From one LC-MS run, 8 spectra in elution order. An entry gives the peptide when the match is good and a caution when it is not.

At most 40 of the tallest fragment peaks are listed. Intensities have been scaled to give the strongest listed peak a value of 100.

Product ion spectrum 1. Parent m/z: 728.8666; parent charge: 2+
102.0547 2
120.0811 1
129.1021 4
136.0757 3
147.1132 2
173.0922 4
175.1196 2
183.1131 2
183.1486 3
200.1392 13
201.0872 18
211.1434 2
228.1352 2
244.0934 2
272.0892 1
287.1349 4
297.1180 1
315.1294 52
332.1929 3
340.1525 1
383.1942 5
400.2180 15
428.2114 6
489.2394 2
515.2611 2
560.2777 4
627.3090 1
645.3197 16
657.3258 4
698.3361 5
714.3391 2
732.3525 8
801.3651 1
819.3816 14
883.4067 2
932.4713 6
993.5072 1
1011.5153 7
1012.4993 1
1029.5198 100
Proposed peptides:
- AENIPLSSPTN[+0.9840]GQK	98%
Elemental formula: C61H101N17O24 | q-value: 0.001
Peak annotations: y1 = 147.1132, y3 = 332.1929, y6 = 645.3197, y7 = 732.3525, y8 = 819.3816, y9 = 932.4713, y10 = 1029.5198, y10 2+ = 515.2611, b2 = 201.0872, b3 = 315.1294, b4 = 428.2114, y1-H2O = 129.1021, y6-H2O = 627.3090, y7-H2O = 714.3391, y8-H2O = 801.3651, y10-H2O = 1011.5153, y10-NH3 = 1012.4993, b3-H2O = 297.1180, a2 = 173.0922, a3 = 287.1349, a4 = 400.2180, internal IP-CO = 183.1486, internal NI-CO = 200.1392, internal IP = 211.1434, internal NI = 228.1352, internal EN = 244.0934, E immonium = 102.0547

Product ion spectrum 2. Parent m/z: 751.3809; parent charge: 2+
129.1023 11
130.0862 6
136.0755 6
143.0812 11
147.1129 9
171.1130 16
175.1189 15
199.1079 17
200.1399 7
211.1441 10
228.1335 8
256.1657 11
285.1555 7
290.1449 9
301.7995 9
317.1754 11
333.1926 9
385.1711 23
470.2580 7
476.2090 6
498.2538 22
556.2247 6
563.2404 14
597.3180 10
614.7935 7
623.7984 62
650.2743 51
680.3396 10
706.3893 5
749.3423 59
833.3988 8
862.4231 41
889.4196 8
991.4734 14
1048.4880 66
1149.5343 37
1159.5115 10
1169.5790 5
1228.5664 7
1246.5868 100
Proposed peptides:
- AALPTGEIVSSGEDR	99%
Elemental formula: C62H104N18O25 | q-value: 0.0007
Peak annotations: y1 = 175.1189, y2 = 290.1449, y4 = 476.2090, y5 = 563.2404, y6 = 650.2743, y7 = 749.3423, y8 = 862.4231, y9 = 991.4734, y10 = 1048.4880, y11 = 1149.5343, y12 = 1246.5868, y12 2+ = 623.7984, y13 2+ = 680.3396, b2 = 143.0812, b3 = 256.1657, y12-H2O = 1228.5664, y12-H2O 2+ = 614.7935, internal PT-CO = 171.1130, internal PT = 199.1079, internal LP = 211.1441, internal PTGE = 385.1711, internal PTGEI = 498.2538

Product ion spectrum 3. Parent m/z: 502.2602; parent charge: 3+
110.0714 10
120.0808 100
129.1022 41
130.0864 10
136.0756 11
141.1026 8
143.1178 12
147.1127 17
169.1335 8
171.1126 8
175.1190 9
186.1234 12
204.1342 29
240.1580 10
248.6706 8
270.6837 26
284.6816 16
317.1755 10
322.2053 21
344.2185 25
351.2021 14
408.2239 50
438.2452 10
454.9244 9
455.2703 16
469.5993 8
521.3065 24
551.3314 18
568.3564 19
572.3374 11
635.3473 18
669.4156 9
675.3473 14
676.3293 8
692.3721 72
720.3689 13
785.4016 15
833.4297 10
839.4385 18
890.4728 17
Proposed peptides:
- KRTS[+79.9663]IFGNLGFGK	60%
- KRT[+79.9663]SIFGNLGFGK	25%
Peak annotations under the best match: y1 = 147.1127, y2 = 204.1342, y3 = 351.2021, y4 = 408.2239, y5 = 521.3065, y6 = 635.3473, y7 = 692.3721, y8 = 839.4385, y1-H2O = 129.1022, y1-NH3 = 130.0864, y2-H2O = 186.1234, y7-NH3 = 675.3473, b4-H3PO4 = 455.2703, b5-H3PO4 = 568.3564, b5-H3PO4 2+ = 284.6816, p-H3PO4 3+ = 469.5993, internal LG-CO = 143.1178, internal LG = 171.1126, F immonium = 120.0808

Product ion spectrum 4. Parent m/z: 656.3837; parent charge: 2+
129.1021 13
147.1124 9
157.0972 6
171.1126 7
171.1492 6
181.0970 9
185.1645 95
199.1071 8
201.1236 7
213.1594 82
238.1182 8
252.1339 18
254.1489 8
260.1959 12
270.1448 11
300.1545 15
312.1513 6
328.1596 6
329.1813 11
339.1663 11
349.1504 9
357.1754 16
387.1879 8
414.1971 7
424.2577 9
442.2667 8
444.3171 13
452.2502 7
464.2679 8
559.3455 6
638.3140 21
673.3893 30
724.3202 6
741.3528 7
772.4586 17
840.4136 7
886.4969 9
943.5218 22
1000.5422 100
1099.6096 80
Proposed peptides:
- IVVGGNVNDAILK	99%
Elemental formula: C58H102N16O18 | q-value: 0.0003
Peak annotations: y1 = 147.1124, y2 = 260.1959, y4 = 444.3171, y5 = 559.3455, y6 = 673.3893, y7 = 772.4586, y8 = 886.4969, y9 = 943.5218, y10 = 1000.5422, y11 = 1099.6096, b2 = 213.1594, y1-H2O = 129.1021, a2 = 185.1645, internal VG = 157.0972, internal DAI = 300.1545, internal NVN = 328.1596, internal NDAI = 414.1971

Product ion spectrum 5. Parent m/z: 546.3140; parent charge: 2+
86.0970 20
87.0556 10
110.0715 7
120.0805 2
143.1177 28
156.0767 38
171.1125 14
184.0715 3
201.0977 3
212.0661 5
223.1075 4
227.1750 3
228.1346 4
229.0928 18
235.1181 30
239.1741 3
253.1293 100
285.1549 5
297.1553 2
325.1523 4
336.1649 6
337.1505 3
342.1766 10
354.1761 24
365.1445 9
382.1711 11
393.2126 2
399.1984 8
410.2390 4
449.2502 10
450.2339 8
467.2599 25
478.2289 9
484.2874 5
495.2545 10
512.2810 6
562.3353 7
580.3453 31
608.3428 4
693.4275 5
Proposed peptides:
- GLNNIILTPH	99%
Elemental formula: C49H82N14O14 | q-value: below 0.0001
Peak annotations: y1 = 156.0767, y2 = 253.1293, y3 = 354.1761, y4 = 467.2599, y5 = 580.3453, y6 = 693.4275, b2 = 171.1125, b3 = 285.1549, b4 = 399.1984, b5 = 512.2810, y2-H2O = 235.1181, y3-H2O = 336.1649, y4-H2O = 449.2502, y5-H2O = 562.3353, b4-NH3 = 382.1711, b5-NH3 = 495.2545, b6-NH3 = 608.3428, a2 = 143.1177, a5 = 484.2874, internal NN-CO = 201.0977, internal II = 227.1750, internal LN = 228.1346, internal NN = 229.0928, internal LNN = 342.1766, L/I immonium = 86.0970, N immonium = 87.0556, H immonium = 110.0715

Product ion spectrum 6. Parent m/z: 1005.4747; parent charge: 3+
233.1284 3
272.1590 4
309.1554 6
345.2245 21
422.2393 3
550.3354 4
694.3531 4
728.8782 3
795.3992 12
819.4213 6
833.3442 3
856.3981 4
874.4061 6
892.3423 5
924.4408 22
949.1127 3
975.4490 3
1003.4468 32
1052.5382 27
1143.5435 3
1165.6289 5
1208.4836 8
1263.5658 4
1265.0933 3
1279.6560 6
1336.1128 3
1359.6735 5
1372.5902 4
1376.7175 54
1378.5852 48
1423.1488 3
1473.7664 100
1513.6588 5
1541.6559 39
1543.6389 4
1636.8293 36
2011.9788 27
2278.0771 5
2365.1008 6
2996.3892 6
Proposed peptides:
- AVTSQYSHEPYDYPPNIKETFSDLGR	99%
Elemental formula: C135H196N34O45 | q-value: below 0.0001
Peak annotations: y3 = 345.2245, y6 = 694.3531, y7 = 795.3992, y8 = 924.4408, y9 = 1052.5382, y10 = 1165.6289, y11 = 1279.6560, y12 = 1376.7175, y13 = 1473.7664, y14 = 1636.8293, y17 = 2011.9788, y19 = 2278.0771, y20 = 2365.1008, b3 = 272.1590, b8 = 874.4061, b9 = 1003.4468, b11 = 1263.5658, b12 = 1378.5852, b13 = 1541.6559, y13-NH3 2+ = 728.8782, b8-H2O = 856.3981, a9 = 975.4490, a13 = 1513.6588, internal PPN = 309.1554, internal PPNI = 422.2393, internal PPNIK = 550.3354

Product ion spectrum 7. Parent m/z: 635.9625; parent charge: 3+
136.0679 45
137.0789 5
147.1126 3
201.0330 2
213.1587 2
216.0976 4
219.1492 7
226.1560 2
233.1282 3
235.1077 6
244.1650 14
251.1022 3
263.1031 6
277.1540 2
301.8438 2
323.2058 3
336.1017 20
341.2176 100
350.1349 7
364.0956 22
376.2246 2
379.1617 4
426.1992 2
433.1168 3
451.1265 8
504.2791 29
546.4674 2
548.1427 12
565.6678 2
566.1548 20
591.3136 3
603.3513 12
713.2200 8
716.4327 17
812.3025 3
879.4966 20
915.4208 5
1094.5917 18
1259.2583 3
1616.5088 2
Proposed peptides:
- C[+39.9949]GYSDFVSQYLVYPPK	75%
Peak annotations: y1 = 147.1126, y2 = 244.1650, y3 = 341.2176, y4 = 504.2791, y5 = 603.3513, y6 = 716.4327, y7 = 879.4966, y9 = 1094.5917, b2 = 201.0330, b3 = 364.0956, b4 = 451.1265, b5 = 566.1548, b6 = 713.2200, y2-H2O = 226.1560, y3-H2O = 323.2058, b4-H2O = 433.1168, b5-H2O = 548.1427, a3 = 336.1017, internal LV = 213.1587, internal SQ = 216.0976, internal DF-CO = 235.1077, internal YS = 251.1022, internal DF = 263.1031, internal YL = 277.1540, internal SDF = 350.1349, internal YLV = 376.2246, internal SQY = 379.1617

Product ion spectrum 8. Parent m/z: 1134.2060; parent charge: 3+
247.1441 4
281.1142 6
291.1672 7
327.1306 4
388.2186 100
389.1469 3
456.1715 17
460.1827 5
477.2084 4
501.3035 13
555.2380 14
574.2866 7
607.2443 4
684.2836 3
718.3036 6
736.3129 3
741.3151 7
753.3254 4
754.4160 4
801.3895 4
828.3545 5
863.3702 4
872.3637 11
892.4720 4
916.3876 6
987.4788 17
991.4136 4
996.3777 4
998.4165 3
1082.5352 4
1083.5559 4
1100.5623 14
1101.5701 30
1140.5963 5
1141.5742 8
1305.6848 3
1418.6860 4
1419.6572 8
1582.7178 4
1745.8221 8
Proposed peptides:
- DKETVDIWIPDNEVYYDYFTYDIIPSGK isolated at M+2	85%
Elemental formula: C159H224N32O51 | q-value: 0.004
Peak annotations: y3 = 291.1672, y4 = 388.2186, y5 = 501.3035, y8 = 892.4720, y10 = 1140.5963, y12 = 1418.6860, b8 = 987.4788, b9 = 1100.5623, internal PDN = 327.1306, internal PDNE = 456.1715, internal PDNEV = 555.2380, internal PDNEVY = 718.3036, b9 M+1 = 1101.5701

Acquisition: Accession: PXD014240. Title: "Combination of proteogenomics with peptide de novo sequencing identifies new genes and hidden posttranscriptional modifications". The sample analysed here came from Sordaria macrospora. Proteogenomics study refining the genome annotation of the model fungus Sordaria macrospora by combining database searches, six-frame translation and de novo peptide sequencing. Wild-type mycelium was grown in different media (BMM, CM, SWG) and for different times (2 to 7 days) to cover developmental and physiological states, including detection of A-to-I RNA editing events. Recorded for this sample: strain: R19027 (wild type); genotype: wild type; genome: PRJNA391581; material: mycelium; time: 7 days; medium: BMM liquid medium; method: trypsin digestion, pH 8. Enzymatic digestion was performed using trypsin.